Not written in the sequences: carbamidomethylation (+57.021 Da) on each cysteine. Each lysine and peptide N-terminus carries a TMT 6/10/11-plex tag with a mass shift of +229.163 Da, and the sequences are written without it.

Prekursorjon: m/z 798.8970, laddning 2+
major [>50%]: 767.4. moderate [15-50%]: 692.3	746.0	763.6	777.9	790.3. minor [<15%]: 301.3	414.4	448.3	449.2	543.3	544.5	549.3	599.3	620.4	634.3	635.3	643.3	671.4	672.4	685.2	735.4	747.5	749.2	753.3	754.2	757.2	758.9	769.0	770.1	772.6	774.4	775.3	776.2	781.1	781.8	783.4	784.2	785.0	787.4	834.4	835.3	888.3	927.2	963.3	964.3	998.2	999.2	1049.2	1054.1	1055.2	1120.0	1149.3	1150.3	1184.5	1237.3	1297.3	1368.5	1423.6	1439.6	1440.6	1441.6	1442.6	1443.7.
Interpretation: ALEQYEGESWR
Certainty: 99%
Other contenders: nothing close
Mods: only the fixed ones | Chemical formula: C68[13C]4H106N17[15N]O23 | Monoisotopic mass: 1595.7783 Da | Precursor mass error: +0.7 ppm | Bond coverage: 7 of 10 | Protein: Endoplasmic reticulum protein SC65 (P3H4, Q92791) | Taxon: Homo sapiens | Measured neutral mass: 1595.779 Da
Peak labels: [(301.3, "b1"), (414.4, "b2"), (448.3, "y3"), (449.2, "y3 iso1"), (543.3, "b3"), (544.5, "b3 iso1"), (634.3, "y5"), (643.3, "a4"), (671.4, "b4"), (763.6, "y6"), (834.4, "b5")]

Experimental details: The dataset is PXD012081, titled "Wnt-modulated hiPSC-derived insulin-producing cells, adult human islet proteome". The biological material was derived from Homo sapiens. The sample: run type: fraction series; material: hiPSC-derived pancreatic endocrine cells and adult pancreatic islets (mixed in TMT pool); extract: basic pH reversed-phase peptide fraction. The digest was prepared with trypsin. Instrument: Orbitrap Fusion (fragmentation by CID). The fragment scans are low resolution (about ±0.5 m/z).